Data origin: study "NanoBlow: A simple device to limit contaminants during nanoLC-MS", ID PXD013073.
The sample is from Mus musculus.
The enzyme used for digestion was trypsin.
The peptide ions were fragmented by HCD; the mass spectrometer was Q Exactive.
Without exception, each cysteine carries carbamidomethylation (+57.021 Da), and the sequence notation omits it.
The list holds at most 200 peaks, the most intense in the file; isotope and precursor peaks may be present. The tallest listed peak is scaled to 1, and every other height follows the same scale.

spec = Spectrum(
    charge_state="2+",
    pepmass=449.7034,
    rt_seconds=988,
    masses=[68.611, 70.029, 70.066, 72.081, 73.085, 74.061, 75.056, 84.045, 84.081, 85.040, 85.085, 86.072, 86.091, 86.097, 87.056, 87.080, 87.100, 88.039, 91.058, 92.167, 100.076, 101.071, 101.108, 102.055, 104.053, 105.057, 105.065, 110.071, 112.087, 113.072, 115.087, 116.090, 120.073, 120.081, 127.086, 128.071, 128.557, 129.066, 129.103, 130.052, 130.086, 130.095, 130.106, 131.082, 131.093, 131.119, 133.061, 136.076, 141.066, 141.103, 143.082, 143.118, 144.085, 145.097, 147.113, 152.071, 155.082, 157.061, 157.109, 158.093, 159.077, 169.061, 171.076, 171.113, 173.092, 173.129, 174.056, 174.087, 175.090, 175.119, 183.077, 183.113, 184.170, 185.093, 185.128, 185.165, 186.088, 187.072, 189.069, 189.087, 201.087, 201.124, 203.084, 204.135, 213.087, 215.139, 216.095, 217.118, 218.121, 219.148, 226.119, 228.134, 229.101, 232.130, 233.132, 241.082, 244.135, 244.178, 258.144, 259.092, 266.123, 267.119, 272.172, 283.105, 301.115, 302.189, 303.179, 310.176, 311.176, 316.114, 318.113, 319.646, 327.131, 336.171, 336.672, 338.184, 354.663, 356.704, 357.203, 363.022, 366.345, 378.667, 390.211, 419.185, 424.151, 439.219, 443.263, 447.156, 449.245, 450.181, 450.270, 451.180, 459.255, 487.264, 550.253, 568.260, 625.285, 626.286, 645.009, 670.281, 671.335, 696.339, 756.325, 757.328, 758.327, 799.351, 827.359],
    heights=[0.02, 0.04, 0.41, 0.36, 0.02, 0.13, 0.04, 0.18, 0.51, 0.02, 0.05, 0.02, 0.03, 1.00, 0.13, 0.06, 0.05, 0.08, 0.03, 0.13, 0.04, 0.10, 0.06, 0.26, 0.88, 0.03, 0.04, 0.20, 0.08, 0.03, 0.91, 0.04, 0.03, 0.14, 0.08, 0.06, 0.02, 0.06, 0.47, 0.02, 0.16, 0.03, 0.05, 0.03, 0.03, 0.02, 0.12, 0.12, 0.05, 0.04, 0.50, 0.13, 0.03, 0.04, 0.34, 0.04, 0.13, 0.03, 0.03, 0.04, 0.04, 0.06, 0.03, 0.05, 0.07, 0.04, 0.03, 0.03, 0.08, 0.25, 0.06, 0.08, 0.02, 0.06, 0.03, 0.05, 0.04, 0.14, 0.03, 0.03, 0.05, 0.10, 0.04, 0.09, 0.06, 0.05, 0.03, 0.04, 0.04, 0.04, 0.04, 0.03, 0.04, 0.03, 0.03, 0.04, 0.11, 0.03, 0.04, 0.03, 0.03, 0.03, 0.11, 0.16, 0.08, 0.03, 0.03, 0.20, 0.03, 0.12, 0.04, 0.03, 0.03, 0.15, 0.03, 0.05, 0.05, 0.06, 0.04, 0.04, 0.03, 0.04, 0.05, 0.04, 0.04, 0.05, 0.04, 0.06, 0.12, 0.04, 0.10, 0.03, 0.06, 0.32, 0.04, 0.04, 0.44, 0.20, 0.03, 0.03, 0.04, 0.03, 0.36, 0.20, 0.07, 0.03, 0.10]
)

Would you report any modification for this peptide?
None to report.

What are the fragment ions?
  147.113 y_1 +K
  310.176 y_2 +Y
  439.219 y_3 +E
  568.260 y_4 +E
  625.285 y_5 +G
  756.325 y_6 +M
  378.667 y_6++
  827.359 y_7 +A
  143.082 b_2 +AA
  129.103 y_1-H2O
  130.086 y_1-NH3
  550.253 y_4-H2O
  115.087 a_2
  316.114 int. GEE
  318.113 int. MGE
  447.156 int. MGEE
  84.045 immonium E-H2O
  84.081 immonium K-NH3
  101.108 immonium K
  102.055 immonium E
  104.053 immonium M
  136.076 immonium Y
  85.085 immonium K-NH3 M+1
  105.057 immonium M M+1
  116.090 a_2 M+1
  144.085 b_2 M+1
  311.176 y_2 M+1
  626.286 y_5 M+1
  757.328 y_6 M+1
  758.327 y_6 M+2

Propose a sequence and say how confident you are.
AAMGEEYK [high, 99%]

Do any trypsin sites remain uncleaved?
None present.

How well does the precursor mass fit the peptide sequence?
The calculated m/z equals 449.7024; accordingly, the error equals +2.3 ppm.